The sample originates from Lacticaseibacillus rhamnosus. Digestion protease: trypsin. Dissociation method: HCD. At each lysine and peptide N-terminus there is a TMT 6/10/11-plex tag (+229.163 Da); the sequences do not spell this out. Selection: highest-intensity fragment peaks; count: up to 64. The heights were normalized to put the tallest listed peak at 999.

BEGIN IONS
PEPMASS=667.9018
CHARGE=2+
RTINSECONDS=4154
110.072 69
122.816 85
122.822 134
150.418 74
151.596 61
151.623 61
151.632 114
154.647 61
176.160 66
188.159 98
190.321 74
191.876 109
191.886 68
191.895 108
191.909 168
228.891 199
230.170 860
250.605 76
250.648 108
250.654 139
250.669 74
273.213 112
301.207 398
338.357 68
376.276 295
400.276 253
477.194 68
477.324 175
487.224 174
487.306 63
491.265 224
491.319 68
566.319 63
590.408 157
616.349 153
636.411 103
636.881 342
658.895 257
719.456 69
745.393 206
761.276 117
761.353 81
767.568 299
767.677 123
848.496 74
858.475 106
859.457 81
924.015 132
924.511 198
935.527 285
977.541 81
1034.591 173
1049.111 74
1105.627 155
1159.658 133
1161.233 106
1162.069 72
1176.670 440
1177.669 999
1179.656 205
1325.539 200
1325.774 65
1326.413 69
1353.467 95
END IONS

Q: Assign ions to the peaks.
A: 376.28 = y1; 477.32 = y2; 590.41 = y3; 719.46 = y4; 848.50 = y5; 935.53 = y6; 1034.59 = y7; 301.21 = b1; 400.28 = b2; 487.31 = b3; 616.35 = b4; 745.39 = b5; 858.48 = b6; 273.21 = a1; 658.90 = parent-18^2; 230.17 = whole tag

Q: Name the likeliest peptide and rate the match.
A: AVSEELTK (very high, 99%)

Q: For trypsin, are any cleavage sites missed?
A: No missed cleavages.